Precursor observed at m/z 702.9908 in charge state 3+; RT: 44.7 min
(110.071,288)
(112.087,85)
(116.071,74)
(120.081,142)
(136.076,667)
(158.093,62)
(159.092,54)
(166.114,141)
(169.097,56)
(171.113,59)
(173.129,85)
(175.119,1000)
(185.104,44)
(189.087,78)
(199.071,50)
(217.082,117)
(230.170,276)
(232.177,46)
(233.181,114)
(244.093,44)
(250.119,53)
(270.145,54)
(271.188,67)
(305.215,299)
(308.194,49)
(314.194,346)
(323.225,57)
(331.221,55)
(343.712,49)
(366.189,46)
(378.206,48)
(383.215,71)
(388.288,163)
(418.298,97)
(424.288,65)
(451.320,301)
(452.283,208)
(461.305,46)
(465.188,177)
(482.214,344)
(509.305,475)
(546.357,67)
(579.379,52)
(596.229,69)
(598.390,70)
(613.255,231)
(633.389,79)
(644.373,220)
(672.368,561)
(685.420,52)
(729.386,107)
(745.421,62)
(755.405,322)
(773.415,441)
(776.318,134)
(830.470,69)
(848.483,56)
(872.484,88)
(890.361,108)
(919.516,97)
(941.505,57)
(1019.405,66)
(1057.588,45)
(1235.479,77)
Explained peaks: 112.087 [R-NH3 immonium]; 120.081 [F immonium]; 136.076 [Y immonium]; 158.093 [y1-NH3]; 166.114 [y2 2+]; 175.119 [y1]; 189.087 [internal SE-CO]; 199.071 [internal SE-H2O]; 217.082 [internal SE]; 244.093 [internal EN]; 305.215 [whole tag]; 314.194 [y2-NH3]; 331.221 [y2]; 424.288 [a1]; 452.283 [b1]; 465.188 [y3-NH3]; 482.214 [y3]; 509.305 [b2]; 596.229 [y4-NH3]; 613.255 [y4]; 644.373 [a3]; 672.368 [b3]; 745.421 [a4]; 755.405 [b4-H2O]; 773.415 [b4]; 776.318 [y5]; 872.484 [b5]; 890.361 [y6]; 941.505 [b6-H2O]; 1019.405 [y7]; 1235.479 [y9]
Best match: [TMTpro]-FGYTVSEENYMC[Trioxidation]RR (confidence 90%)
Modified residues: a TMTpro tag on the N-terminus and trioxidation on C12; Chemical formula: C83[13C]7H136N22[15N]2O30S2; Calculated monoisotopic mass: 2105.9471 Da; Explained intensity: 70%; Protein match: Glucosamine 6-phosphate N-acetyltransferase (GNPNAT1, Q96EK6); Taxon: Homo sapiens; Neutral mass: 2105.951 Da; Residues the ladder does not order: S6-E7

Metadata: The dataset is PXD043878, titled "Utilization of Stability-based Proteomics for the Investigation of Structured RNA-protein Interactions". Sample species: Homo sapiens. Conditions of this sample: strain: LNCaP; material: nuclear lysate. Cleaved with trypsin. Precursors were fragmented using HCD; instrument: Orbitrap Exploris 480.